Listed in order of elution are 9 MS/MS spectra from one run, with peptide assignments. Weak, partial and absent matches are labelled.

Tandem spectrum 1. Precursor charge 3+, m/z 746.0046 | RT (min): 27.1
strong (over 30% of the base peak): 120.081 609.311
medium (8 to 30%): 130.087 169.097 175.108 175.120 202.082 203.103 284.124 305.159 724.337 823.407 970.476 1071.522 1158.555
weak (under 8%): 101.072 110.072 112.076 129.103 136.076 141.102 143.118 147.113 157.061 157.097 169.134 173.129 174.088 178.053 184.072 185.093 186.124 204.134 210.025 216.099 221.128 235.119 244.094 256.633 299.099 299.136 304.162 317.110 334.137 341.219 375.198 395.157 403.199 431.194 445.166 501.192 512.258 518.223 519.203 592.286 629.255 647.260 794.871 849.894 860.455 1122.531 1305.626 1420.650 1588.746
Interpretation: TTNSDQPADFSTFVDPHAER selected as M+1 (0.99)
Modified residues: none | Calculated monoisotopic mass: 2233.9876 Da | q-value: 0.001 | Residues whose order the peaks leave open: N3-D5, P7-A8
Peak identities:
- 101.072: Imm-Q
- 110.072: Imm-H
- 120.081: Imm-F
- 141.102: int. PA-CO
- 169.097: int. PA
- 174.088: int. NS-CO
- 175.108: a2
- 175.120: y1
- 184.072: int. NS-H2O
- 185.093: b2-H2O
- 202.082: int. NS
- 203.103: b2
- 216.099: int. TN
- 235.119: int. PH
- 244.094: int. DQ
- 256.633: y4++
- 284.124: int. PAD
- 299.099: int. NSD-H2O
- 299.136: b3-H2O
- 304.162: y2
- 305.159: y5++
- 317.110: int. NSD
- 334.137: int. ADF
- 375.198: y3
- 403.199: y7-H2O++
- 431.194: int. PADF
- 445.166: int. NSDQ
- 501.192: b5-H2O
- 512.258: y4
- 518.223: int. PADFS
- 519.203: b5
- 592.286: y5-NH3
- 609.311: y5
- 629.255: b6-H2O
- 647.260: b6
- 724.337: y6
- 794.871: y14++
- 823.407: y7
- 849.894: y15-H2O++
- 970.476: y8
- 1071.522: y9
- 1158.555: y10
- 1305.626: y11
- 1420.650: y12
- 1588.746: y14

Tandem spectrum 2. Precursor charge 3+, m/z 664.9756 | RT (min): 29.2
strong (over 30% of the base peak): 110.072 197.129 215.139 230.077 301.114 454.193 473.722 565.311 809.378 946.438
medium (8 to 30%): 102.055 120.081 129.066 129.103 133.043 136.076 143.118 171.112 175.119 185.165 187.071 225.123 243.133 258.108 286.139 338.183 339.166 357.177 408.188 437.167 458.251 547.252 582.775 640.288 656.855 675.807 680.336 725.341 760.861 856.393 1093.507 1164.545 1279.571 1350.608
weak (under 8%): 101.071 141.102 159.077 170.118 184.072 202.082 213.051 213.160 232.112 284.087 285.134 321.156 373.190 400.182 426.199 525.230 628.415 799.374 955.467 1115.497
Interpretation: EINDAVADAFHEDQVYR selected as M+1 (0.99)
Modified residues: none | Calculated monoisotopic mass: 1990.9021 Da | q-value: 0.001 | Residues whose order the peaks leave open: E1-I2, Q14-V15
Peak identities:
- 101.071: Imm-Q
- 102.055: a1
- 110.072: Imm-H
- 120.081: Imm-F
- 136.076: Imm-Y
- 143.118: int. AV-CO
- 159.077: int. DA-CO
- 171.112: int. AV
- 175.119: y1
- 187.071: int. DA
- 202.082: int. ND-CO
- 215.139: a2
- 225.123: b2-H2O
- 230.077: int. ND
- 243.133: b2
- 258.108: int. ADA
- 285.134: int. FH
- 286.139: int. DAV
- 301.114: int. NDA
- 321.156: y2-NH3
- 338.183: y2
- 339.166: b3-H2O
- 357.177: b3
- 400.182: int. NDAV
- 454.193: b4-H2O
- 473.722: y7++
- 525.230: b5-H2O
- 547.252: y8++
- 565.311: y4
- 582.775: y9++
- 640.288: y10++
- 675.807: y11++
- 680.336: y5
- 725.341: y12++
- 760.861: y13++
- 809.378: y6
- 946.438: y7
- 1093.507: y8
- 1164.545: y9
- 1279.571: y10
- 1350.608: y11

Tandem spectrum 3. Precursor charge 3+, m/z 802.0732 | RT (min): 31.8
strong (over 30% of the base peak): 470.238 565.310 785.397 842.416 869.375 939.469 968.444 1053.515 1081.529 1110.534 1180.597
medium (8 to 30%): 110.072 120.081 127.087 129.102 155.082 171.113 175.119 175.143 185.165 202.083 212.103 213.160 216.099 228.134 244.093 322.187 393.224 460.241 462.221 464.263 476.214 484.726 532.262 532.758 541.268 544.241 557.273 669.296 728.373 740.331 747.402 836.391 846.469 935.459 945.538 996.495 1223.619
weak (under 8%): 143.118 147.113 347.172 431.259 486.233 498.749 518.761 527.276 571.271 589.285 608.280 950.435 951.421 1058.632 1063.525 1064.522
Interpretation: SNTQTHAEVLVLGGGPGGYTAAFR selected as M+1 (0.99)
Modified residues: none | Calculated monoisotopic mass: 2402.1979 Da | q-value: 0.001 | Residues whose order the peaks leave open: S1-N2, T3-H6
Peak identities:
- 110.072: Imm-H
- 120.081: Imm-F
- 127.087: int. GP-CO
- 143.118: int. LG-CO
- 155.082: int. GP
- 171.113: int. LG
- 175.119: y1
- 185.165: int. VL-CO
- 202.083: b2
- 212.103: int. GGP
- 213.160: int. VL
- 216.099: int. NT
- 228.134: int. LGG
- 322.187: y2
- 393.224: y3
- 464.263: y4
- 470.238: y9++
- 476.214: b9-NH3++
- 484.726: b9++
- 498.749: y10++
- 532.262: b10-H2O++
- 532.758: b10-NH3++
- 541.268: b10++
- 565.310: y5
- 669.296: b6
- 728.373: y6
- 740.331: b7
- 785.397: y7
- 842.416: y8
- 869.375: b8
- 939.469: y9
- 950.435: b9-H2O
- 951.421: b9-NH3
- 968.444: b9
- 996.495: y10
- 1053.515: y11
- 1063.525: b10-H2O
- 1064.522: b10-H2O iso1
- 1081.529: b10
- 1110.534: y12
- 1180.597: b11
- 1223.619: y13

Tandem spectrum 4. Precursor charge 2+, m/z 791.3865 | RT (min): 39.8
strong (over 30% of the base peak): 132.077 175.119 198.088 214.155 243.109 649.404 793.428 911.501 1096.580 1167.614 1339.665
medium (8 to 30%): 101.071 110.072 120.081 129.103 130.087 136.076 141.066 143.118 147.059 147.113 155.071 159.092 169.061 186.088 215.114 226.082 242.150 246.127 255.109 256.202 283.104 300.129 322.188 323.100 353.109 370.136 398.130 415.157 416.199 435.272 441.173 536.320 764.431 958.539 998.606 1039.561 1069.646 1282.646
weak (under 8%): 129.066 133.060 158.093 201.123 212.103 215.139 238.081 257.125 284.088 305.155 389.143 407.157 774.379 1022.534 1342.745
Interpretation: (+57.02)-GQGDAGQFDLTLFR (0.60)
Peak identities:
- 101.071: Imm-Q
- 120.081: Imm-F
- 129.066: int. AG
- 158.093: y1-NH3
- 175.119: y1
- 186.088: int. QG
- 215.114: a2
- 215.139: int. LT
- 226.082: b2-NH3
- 243.109: b2
- 257.125: int. AGQ
- 283.104: b3-NH3
- 300.129: b3
- 322.188: y2
- 398.130: b4-NH3
- 415.157: b4
- 435.272: y3
- 536.320: y4
- 649.404: y5
- 764.431: y6
- 911.501: y7
- 1022.534: y8-NH3
- 1039.561: y8
- 1096.580: y9
- 1167.614: y10
- 1282.646: y11
- 1339.665: y12

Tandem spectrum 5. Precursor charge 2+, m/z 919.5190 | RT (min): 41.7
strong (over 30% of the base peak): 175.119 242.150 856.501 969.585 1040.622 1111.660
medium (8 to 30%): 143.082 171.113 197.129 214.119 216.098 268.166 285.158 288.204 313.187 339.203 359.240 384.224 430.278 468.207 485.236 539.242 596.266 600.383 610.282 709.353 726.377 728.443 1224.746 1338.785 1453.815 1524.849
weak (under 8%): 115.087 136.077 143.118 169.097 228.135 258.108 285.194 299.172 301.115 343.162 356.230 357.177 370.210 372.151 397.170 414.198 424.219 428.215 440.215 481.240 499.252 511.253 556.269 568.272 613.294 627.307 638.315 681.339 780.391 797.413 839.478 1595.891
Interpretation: AAVAADNLAALQQGLAAIR selected as M+1 (0.99)
Modified residues: none | Calculated monoisotopic mass: 1836.0217 Da | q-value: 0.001 | Residues whose order the peaks leave open: G14-L15
Peak identities:
- 115.087: a2
- 143.082: b2
- 143.118: int. AV-CO
- 171.113: int. AV
- 175.119: y1
- 228.135: int. NL
- 242.150: b3
- 258.108: int. AAD
- 285.194: a4
- 288.204: y2
- 299.172: int. NLA
- 301.115: int. ADN
- 313.187: b4
- 343.162: int. DNL
- 356.230: a5
- 357.177: int. VAAD
- 359.240: y3
- 370.210: int. LQQ
- 372.151: int. AADN
- 384.224: b5
- 414.198: int. ADNL
- 430.278: y4
- 481.240: b6-H2O
- 499.252: b6
- 596.266: b7-NH3
- 600.383: y6
- 613.294: b7
- 709.353: b8-NH3
- 726.377: b8
- 728.443: y7
- 780.391: b9-NH3
- 797.413: b9
- 839.478: y8-NH3
- 856.501: y8
- 969.585: y9
- 1040.622: y10
- 1111.660: y11
- 1224.746: y12
- 1338.785: y13
- 1453.815: y14
- 1524.849: y15
- 1595.891: y16

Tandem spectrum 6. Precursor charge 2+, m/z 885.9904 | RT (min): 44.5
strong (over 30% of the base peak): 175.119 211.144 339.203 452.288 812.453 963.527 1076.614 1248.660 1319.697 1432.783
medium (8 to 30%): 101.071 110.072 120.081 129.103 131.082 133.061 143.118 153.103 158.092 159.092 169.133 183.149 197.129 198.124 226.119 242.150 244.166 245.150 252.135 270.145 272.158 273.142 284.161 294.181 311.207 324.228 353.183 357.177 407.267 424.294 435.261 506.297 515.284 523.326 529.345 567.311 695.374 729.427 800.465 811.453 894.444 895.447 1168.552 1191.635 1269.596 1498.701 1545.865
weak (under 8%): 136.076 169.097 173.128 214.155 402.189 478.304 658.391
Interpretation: (+57.02)-APLLAGDIYAAELAVAR (0.65)
Peak identities:
- 101.071: a1
- 136.076: Imm-Y
- 158.092: y1-NH3
- 175.119: y1
- 183.149: int. PL-CO
- 198.124: a2
- 211.144: int. PL
- 226.119: b2
- 242.150: int. LAG
- 311.207: a3
- 324.228: int. PLL
- 339.203: b3
- 357.177: int. LAGD
- 424.294: a4
- 452.288: b4
- 523.326: b5
- 529.345: y5
- 567.311: int. PLLAGD
- 658.391: y6
- 695.374: b7
- 729.427: y7
- 800.465: y8
- 963.527: y9
- 1076.614: y10
- 1191.635: y11
- 1248.660: y12
- 1319.697: y13
- 1432.783: y14
- 1545.865: y15

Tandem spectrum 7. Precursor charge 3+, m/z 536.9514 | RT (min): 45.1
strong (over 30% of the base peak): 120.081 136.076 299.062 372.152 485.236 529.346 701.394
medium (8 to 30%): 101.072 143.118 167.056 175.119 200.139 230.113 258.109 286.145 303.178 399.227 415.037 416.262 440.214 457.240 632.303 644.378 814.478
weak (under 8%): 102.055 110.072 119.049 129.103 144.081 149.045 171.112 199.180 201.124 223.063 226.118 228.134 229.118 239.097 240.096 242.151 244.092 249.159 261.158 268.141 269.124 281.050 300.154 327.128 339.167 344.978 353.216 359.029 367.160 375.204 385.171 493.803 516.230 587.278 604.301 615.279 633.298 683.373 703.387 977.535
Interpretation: (+57.02)-AENIFYIGDLIQR (0.75)
Peak identities:
- 101.072: a1
- 102.055: Imm-E
- 120.081: Imm-F
- 136.076: Imm-Y
- 143.118: int. IG-CO
- 171.112: int. IG
- 175.119: y1
- 200.139: int. NI-CO
- 201.124: int. DL-CO
- 228.134: int. NI
- 229.118: int. DL
- 230.113: a2
- 240.096: b2-H2O
- 242.151: int. IQ
- 244.092: int. EN
- 258.109: b2
- 261.158: int. IF
- 303.178: y2
- 372.152: b3
- 375.204: int. NIF
- 399.227: int. IGDL
- 416.262: y3
- 457.240: a4
- 485.236: b4
- 529.346: y4
- 615.279: b5-NH3
- 632.303: b5
- 644.378: y5
- 701.394: y6
- 814.478: y7
- 977.535: y8

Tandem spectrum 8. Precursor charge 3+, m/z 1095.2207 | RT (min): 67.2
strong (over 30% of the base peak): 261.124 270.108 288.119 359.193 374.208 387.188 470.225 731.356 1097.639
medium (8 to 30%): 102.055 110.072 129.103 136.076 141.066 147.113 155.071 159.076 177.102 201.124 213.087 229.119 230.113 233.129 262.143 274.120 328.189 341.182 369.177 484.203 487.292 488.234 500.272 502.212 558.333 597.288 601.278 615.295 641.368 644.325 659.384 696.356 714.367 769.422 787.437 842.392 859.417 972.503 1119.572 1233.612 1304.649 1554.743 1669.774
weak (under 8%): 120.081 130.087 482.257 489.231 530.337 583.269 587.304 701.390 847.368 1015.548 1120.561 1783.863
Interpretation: GTEVLDVPYLLATQIDSYANFLQSGVEPDK selected as M+1 (0.99)
Modified residues: none | Calculated monoisotopic mass: 3281.6344 Da | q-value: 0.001 | Residues whose order the peaks leave open: G1-T2, P8-I15, S17-Y18
Peak identities:
- 102.055: Imm-E
- 120.081: Imm-F
- 129.103: y1-H2O
- 130.087: y1-NH3
- 136.076: Imm-Y
- 141.066: b2-H2O
- 147.113: y1
- 159.076: b2
- 201.124: int. EV-CO
- 213.087: int. PD
- 229.119: int. EV
- 230.113: int. TQ
- 233.129: int. PY-CO
- 261.124: int. PY
- 262.143: y2
- 270.108: b3-H2O
- 288.119: b3
- 328.189: int. VLD
- 341.182: y3-H2O
- 359.193: y3
- 369.177: b4-H2O
- 374.208: int. PYL
- 387.188: b4
- 470.225: y4-H2O
- 482.257: b5-H2O
- 487.292: int. PYLL
- 488.234: y4
- 500.272: b5
- 558.333: int. PYLLA
- 587.304: y5
- 597.288: b6-H2O
- 615.295: b6
- 644.325: y6
- 696.356: b7-H2O
- 714.367: b7
- 731.356: y7
- 842.392: y8-NH3
- 859.417: y8
- 972.503: y9
- 1119.572: y10
- 1233.612: y11
- 1304.649: y12
- 1554.743: y14
- 1669.774: y15

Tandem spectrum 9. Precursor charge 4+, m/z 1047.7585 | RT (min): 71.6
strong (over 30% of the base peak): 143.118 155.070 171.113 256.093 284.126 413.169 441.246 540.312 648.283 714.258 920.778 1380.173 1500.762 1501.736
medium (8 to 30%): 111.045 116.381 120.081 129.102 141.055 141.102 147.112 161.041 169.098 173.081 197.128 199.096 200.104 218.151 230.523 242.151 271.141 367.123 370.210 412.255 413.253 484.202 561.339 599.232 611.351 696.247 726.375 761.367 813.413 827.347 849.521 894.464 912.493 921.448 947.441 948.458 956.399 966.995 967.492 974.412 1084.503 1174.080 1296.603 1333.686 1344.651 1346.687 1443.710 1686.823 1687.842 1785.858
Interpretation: AVAQAVADSVEDGTIPADEADDLFVSVGVFIHWLAEDDAK selected as M+2 (0.99)
Modified residues: none | Calculated monoisotopic mass: 4185.0066 Da | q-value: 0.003 | Residues whose order the peaks leave open: A1-V2, E11-I15, P16-E19, A20-L23, F24-V25, S26-V27, F30-I31, A35-D38
Peak identities:
- 120.081: Imm-F
- 129.102: y1-H2O
- 141.102: int. PA-CO
- 143.118: a2
- 147.112: y1
- 169.098: int. PA
- 171.113: b2
- 200.104: int. AQ
- 218.151: y2
- 242.151: b3
- 271.141: int. AQA
- 284.126: int. PAD
- 370.210: b4
- 413.169: int. PADE
- 413.253: a5
- 441.246: b5
- 484.202: int. PADEA
- 540.312: b6
- 599.232: int. PADEAD
- 611.351: b7
- 648.283: y6
- 726.375: b8
- 761.367: y7
- 813.413: b9
- 894.464: b10-H2O
- 912.493: b10
- 947.441: y8
- 966.995: y17++
- 967.492: y17++ iso1
- 1084.503: y9
- 1174.080: y21++
- 1296.603: b14-H2O
- 1344.651: y11
- 1380.173: y25++
- 1443.710: y12
- 1500.762: y13
- 1686.823: y15

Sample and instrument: Sample from Methylomonas sp. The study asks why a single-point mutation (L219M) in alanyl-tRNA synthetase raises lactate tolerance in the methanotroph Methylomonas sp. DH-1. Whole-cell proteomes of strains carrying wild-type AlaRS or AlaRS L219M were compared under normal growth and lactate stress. Sample details: strain: DH-1; material: cells; medium: nitrate mineral salts medium with 20% methane. Protein digestion was performed with trypsin. MS instrument: Q Exactive Plus | fragmentation: HCD.